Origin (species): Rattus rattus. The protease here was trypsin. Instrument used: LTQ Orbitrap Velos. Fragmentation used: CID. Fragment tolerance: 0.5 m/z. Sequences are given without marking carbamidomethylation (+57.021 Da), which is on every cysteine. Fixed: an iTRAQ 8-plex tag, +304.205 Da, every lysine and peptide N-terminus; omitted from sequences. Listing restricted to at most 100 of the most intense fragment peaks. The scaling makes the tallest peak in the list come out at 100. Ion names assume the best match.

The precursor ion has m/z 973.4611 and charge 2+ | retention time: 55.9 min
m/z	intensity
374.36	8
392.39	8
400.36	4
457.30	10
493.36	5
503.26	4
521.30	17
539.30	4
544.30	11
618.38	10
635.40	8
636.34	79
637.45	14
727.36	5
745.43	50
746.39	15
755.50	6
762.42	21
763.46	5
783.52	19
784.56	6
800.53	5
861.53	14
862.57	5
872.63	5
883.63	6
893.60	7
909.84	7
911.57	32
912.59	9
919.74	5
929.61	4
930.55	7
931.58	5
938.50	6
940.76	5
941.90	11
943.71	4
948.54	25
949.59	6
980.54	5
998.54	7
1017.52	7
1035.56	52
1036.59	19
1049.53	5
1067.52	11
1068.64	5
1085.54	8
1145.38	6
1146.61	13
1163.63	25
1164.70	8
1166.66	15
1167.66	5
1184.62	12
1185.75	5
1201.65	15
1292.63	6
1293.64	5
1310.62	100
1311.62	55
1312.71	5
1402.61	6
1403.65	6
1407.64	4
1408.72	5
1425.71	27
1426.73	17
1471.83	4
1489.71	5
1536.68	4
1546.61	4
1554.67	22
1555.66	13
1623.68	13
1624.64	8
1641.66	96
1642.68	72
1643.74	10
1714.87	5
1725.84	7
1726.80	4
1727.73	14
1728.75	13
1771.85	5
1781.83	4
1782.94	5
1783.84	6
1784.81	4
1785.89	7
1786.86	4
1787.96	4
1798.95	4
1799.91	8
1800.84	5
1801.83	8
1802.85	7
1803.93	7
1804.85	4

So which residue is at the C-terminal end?
Arginine (R)

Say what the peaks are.
ion	m/z
y4	400.36
y5	457.30
y6	544.30
y7	762.42
y8	861.53
y9	948.54
y10	1035.56
y11	1163.63
y12	1310.62
y13	1425.71
y14	1554.67
b1	392.39
b2	521.30
b3	636.34
b4	783.52
b5	911.57
b6	998.54
b7	1085.54
b8	1184.62
b9	1402.61
b10	1489.71
b13	1714.87
b14	1771.85
y7-NH3	745.43
y9-H2O	930.55
y10-H2O	1017.52
y11-NH3	1146.61
y12-H2O	1292.63
y13-H2O	1407.64
y13-NH3	1408.72
y14-H2O	1536.68
b2-H2O	503.26
b3-H2O	618.38
b5-H2O	893.60
b6-H2O	980.54
b7-H2O	1067.52
b8-H2O	1166.66
b10-H2O	1471.83
a2	493.36
a4	755.50
a5	883.63
b3 iso1	637.45
y7-NH3 iso1	746.39
y7 iso1	763.46
b4 iso1	784.56
y8 iso1	862.57
b5 iso1	912.59
y9 iso1	949.59
y10 iso1	1036.59
y11 iso1	1164.70
b8 iso1	1185.75
y12 iso1	1311.62
b9 iso1	1403.65
y13 iso1	1426.73
y14 iso1	1555.66

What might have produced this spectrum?
SEDFQSSVW(diox)SGPAGR
Match confidence: 90%
Next best: nothing close

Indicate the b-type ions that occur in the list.
b1, b2, b3, b4, b5, b6, b7, b8, b9, b10, b13 and b14.

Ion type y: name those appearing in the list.
y4, y5, y6, y7, y8, y9, y10, y11, y12, y13 and y14.